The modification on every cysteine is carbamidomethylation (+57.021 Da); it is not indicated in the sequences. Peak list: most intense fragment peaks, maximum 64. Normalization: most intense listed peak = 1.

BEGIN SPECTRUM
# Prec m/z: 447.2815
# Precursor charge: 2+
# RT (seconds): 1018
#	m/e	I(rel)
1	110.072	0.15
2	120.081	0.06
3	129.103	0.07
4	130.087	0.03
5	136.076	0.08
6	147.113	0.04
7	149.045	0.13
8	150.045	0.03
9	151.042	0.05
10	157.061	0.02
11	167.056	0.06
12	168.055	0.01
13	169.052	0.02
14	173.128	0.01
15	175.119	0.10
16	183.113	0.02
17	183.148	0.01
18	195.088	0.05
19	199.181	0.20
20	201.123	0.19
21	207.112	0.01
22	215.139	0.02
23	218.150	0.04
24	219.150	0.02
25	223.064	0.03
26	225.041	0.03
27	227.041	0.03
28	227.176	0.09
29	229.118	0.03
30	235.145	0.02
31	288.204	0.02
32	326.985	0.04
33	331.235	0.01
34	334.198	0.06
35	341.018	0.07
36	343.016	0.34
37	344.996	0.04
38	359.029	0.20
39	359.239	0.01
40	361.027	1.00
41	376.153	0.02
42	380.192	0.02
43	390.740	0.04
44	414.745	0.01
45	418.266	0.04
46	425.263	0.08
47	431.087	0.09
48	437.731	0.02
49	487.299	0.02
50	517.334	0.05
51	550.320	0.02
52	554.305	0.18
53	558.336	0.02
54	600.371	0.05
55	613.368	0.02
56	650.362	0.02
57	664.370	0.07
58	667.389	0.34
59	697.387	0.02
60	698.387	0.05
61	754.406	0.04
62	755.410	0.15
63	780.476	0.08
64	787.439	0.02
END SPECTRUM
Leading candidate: LLIEHIR (0.99)
Molecular formula: C41H72N12O10
Monoisotopic mass: 892.5494 Da
Matched intensity: 28%
Cleavages seen: 6 of 6
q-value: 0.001
Residues whose order the peaks leave open: none
Peaks accounted for: imm(H) 110.072, y_1 175.119, a_2 199.181, b_2 227.176, y_2 288.204, y_5++ 334.198, int. IEH 380.192, y_6++ 390.740, y_3 425.263, y_4 554.305, y_5-NH3 650.362, y_5 667.389, y_6 780.476

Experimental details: Species: Vibrio cholerae O1 biovar El Tor str. N16961. Cells lysed by French Press, membranes pelleted by ultracentrifugation, SDS-PAGE gel cut into 10 bands, in-gel trypsin digestion, nanoLC-MS/MS on Orbitrap Fusion Lumos, data-dependent acquisition. Recorded for this sample: strain: N16961; material: membrane fraction; fraction: gel band 10. The proteins were cleaved with trypsin. The mass spectrometer used for acquisition was Orbitrap Fusion Lumos.